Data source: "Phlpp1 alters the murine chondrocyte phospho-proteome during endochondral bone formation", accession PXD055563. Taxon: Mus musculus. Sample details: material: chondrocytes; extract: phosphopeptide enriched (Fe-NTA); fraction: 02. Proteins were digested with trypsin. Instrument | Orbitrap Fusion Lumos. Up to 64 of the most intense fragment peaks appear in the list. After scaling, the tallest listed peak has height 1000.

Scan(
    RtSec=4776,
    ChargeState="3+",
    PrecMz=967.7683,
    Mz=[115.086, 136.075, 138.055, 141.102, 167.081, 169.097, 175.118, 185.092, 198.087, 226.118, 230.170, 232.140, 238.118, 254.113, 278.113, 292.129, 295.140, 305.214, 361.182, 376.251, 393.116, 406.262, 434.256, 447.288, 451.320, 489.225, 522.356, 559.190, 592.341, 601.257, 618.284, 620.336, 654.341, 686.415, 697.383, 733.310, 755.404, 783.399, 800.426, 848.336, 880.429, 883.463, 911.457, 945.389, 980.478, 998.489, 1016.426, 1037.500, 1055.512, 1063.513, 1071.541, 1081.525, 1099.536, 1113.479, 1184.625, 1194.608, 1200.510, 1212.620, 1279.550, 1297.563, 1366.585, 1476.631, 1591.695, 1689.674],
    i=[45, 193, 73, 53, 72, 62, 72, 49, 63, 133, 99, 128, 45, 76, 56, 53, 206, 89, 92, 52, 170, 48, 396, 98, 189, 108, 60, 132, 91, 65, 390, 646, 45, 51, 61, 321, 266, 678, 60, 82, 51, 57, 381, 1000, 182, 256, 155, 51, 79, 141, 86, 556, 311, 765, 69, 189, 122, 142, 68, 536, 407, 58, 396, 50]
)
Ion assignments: y1 +R = 175.118; y2 +G = 232.140; y3 +E = 361.182; y5 +QE = 618.284; y6 +D = 733.310; y7 +D = 848.336; y8 +P = 945.389; y9 +A = 1016.426; y10 +P = 1113.479; y11 +S = 1200.510; y12 +P = 1297.563; y15 +PQS(ph) = 1689.674; b1 +(tmtpro)-E = 434.256; b2 +W = 620.336; b3 +Y = 783.399; b4 +Q = 911.457; b5 +S = 998.489; b6 +T = 1099.536; b7 +I = 1212.620; y5-17 = 601.257; y12-18 = 1279.550; y13-98 = 1366.585; y15-98 = 1591.695; b5-18 = 980.478; b6-18 = 1081.525; b7-18 = 1194.608; a1 = 406.262; a2 = 592.341; a3 = 755.404; a4 = 883.463; a6 = 1071.541; a7 = 1184.625; int. PA-28 = 141.102; int. PS-18 = 167.081; int. PA = 169.097; int. PS = 185.092; int. PQ = 226.118; int. YQ = 292.129; int. PQS(ph) = 393.116; Imm-Y = 136.075; whole tag = 305.214
Putative peptide: (tmtpro)-EWYQSTIPQS(ph)PSPAPDDQEEGR
Certainty: 99%
Modified residues: a TMTpro tag on the N-terminus and phosphorylation on S10; Formula: C116[13C]7H183N30[15N]2O47P; Matched intensity: 84%; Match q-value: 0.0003